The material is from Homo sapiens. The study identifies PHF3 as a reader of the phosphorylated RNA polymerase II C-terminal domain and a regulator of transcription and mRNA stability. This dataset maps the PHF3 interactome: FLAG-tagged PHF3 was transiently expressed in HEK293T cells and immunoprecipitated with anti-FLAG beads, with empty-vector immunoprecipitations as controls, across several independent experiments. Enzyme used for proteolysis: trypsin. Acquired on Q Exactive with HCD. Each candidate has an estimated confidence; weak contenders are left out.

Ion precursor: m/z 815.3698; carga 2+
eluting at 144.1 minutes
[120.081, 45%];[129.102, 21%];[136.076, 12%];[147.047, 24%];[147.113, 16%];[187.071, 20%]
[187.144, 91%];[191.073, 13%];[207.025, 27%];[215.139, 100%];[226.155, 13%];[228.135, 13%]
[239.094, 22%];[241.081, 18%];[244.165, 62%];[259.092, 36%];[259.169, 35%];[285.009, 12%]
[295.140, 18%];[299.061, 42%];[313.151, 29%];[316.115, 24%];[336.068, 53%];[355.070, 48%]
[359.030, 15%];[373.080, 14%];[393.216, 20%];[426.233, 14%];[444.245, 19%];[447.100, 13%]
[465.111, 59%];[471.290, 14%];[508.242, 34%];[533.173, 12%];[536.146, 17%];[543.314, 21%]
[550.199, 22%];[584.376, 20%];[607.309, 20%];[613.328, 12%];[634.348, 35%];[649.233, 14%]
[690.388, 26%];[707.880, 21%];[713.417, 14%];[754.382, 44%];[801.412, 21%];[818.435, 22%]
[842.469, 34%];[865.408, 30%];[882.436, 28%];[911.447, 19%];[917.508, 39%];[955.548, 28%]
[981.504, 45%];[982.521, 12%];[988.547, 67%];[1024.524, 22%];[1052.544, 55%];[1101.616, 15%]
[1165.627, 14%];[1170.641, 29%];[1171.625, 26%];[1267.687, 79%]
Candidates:
1) C(+45.99)GEEIAVQFVDM(+15.99)VK - 99%
Modifications: methylthio (MMTS) blocking on C1 and oxidation on M12
Formula: C69H112N16O23S3
Monoisotopic mass: 1628.7248 Da
Mass error: +0.1 ppm
Bond coverage: 11 of 13
From protein: D-3-phosphoglycerate dehydrogenase (PHGDH, O43175)
Protein's organism: Homo sapiens
Interpreted peaks: 120.081 (immonium F), 129.102 (y1-H2O), 147.113 (y1), 207.025 (b2), 316.115 (int GEE), 336.068 (b3), 393.216 (y3), 444.245 (y4-CH4SO), 447.100 (b4-H2O), 465.111 (b4), 508.242 (y4), 543.314 (y5-CH4SO), 607.309 (y5), 649.233 (b6), 754.382 (y6), 818.435 (y7-CH4SO), 865.408 (y7-NH3), 882.436 (y7), 917.508 (y8-CH4SO), 981.504 (y8), 988.547 (y9-CH4SO), 1052.544 (y9), 1165.627 (y10)